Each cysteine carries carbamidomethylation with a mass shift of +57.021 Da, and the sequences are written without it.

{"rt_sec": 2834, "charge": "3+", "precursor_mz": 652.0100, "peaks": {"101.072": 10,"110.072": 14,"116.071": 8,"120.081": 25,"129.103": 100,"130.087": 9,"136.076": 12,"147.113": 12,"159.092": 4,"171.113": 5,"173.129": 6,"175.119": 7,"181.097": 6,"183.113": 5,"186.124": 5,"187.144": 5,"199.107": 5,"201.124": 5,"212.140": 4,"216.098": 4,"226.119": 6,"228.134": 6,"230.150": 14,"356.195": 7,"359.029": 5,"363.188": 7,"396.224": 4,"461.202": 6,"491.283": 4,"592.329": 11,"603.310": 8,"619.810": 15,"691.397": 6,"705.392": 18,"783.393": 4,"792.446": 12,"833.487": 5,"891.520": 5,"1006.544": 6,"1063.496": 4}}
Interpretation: TKSTGGAPTFN(+0.98)VTVTKTDK (0.99)
Mods: deamidation on N11; Chemical formula: C84H140N22O31; Calculated monoisotopic mass: 1953.0055 Da; Precursor error: +1.4 ppm; Cleavages seen: 10 of 18; Organism: Homo sapiens
Peak annotations:
Imm-F	120.081
y1-H2O+	129.103
y1-NH3+	130.087
y1+	147.113
b2-H2O+	212.140
TGG internal	216.098
GAP internal	226.119
b2+	230.150
y3+	363.188
PTFN(+0.98) internal	461.202
y4+	491.283
y5+	592.329
b7+	603.310
y6+	691.397
b9-H2O+	783.393
y7+	792.446
y8+	891.520
y9+	1006.544

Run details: Organism of origin: Homo sapiens. Conditions of this sample: material: peripheral blood mononuclear cells; treatment: inflammatory stimulation; extract: cytoplasmic protein fraction; method: Q Exactive, shotgun LC-MS/MS. Proteolytic enzyme: trypsin. Fragmentation was done with HCD.